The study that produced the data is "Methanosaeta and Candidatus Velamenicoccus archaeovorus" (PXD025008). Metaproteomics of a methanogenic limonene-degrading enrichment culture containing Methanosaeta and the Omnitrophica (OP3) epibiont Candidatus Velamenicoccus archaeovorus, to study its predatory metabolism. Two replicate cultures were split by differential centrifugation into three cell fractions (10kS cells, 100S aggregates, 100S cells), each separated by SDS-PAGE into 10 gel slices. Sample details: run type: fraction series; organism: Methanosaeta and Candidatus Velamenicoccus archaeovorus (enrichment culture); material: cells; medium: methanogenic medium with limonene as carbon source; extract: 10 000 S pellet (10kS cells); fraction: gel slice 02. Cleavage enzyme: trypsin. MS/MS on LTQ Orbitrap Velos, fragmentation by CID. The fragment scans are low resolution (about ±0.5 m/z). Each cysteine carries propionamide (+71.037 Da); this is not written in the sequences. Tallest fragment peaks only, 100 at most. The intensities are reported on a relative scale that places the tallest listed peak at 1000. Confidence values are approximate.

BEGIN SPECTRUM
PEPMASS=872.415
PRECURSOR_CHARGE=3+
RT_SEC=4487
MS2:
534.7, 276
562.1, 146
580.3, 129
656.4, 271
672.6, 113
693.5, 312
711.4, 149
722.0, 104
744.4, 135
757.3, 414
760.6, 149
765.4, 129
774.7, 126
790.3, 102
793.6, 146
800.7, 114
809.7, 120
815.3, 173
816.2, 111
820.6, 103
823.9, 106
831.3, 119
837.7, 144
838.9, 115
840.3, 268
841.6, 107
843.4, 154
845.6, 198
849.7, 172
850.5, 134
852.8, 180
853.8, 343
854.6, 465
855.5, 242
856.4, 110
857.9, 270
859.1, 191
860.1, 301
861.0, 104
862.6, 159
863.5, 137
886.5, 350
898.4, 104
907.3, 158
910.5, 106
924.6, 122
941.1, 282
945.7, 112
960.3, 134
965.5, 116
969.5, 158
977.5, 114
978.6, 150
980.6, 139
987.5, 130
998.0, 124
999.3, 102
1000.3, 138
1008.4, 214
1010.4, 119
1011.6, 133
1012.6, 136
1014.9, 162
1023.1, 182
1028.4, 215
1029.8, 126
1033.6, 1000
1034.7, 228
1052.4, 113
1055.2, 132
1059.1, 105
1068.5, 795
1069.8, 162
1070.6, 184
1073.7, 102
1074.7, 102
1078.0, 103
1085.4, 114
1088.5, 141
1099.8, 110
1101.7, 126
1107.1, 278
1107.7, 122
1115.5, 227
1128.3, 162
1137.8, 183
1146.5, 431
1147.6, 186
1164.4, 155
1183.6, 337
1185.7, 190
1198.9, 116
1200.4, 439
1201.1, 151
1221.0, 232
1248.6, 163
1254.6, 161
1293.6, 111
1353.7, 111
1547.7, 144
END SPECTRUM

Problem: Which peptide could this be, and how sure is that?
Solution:
1. LDIDNPQTMGYLADPDYYLEIR [0.99]

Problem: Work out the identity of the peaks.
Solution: 693.5 -> y5, 860.1 -> y14++, 910.5 -> y15++, 1010.4 -> b9-H2O, 1023.1 -> y17++, 1028.4 -> b9, 1068.5 -> y8, 1085.4 -> b10, 1137.8 -> y19++, 1183.6 -> y9, 1221.0 -> b21++, 1248.6 -> b11, 1254.6 -> y10, 1547.7 -> b14

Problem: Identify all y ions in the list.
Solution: y5, y8, y9, y10, y14, y15, y17 and y19.

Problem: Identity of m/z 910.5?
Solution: The ion y15++ gives the peak at m/z 910.5; it corresponds to the last 15 residues (TMGYLADPDYYLEIR), charge 2+.

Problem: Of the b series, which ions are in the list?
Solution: b9, b10, b11, b14 and b21.